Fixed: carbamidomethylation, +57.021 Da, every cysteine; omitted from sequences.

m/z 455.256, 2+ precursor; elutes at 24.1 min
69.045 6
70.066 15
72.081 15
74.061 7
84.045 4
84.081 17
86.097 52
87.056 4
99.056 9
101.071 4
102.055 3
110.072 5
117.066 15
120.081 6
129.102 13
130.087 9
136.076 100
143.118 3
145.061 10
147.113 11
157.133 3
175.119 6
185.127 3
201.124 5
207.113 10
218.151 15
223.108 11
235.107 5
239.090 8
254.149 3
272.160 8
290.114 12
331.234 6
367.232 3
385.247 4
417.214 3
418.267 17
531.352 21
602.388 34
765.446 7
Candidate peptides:
#1 GSYAISLAK | 99%
Chemical formula: C41H68N10O13
Monoisotopic mass: 908.4967 Da
Cleavages seen: 7 of 8
Protein: short-chain-enoyl-CoA hydratase (crt, B0MIP1)
Residues: 211-219
Protein's organism: Anaerostipes caccae
Marked peaks: imm K-NH3 at 84.08, imm L/I at 86.10, a2 at 117.07, y1-H2O at 129.10, y1-NH3 at 130.09, imm Y at 136.08, b2 at 145.06, y1 at 147.11, int AI-CO at 157.13, int AI at 185.13, y2-NH3 at 201.12, int YA-CO at 207.11, y2 at 218.15, int YA at 235.11, int AIS-H2O at 254.15, int AIS at 272.16, b3-H2O at 290.11, y3 at 331.23, int AISL at 385.25, y4 at 418.27, y5 at 531.35, y6 at 602.39, y7 at 765.45

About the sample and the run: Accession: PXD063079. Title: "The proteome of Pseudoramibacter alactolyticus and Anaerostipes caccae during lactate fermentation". Organisms in this study: Anaerostipes caccae and Pseudoramibacter alactolyticus. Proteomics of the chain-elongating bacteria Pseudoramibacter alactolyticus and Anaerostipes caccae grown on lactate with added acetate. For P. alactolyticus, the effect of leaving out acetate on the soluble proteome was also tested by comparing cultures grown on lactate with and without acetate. Sample details: material: cells; time: mid-exponential phase. Digest: trypsin. Measured on Q Exactive (HCD).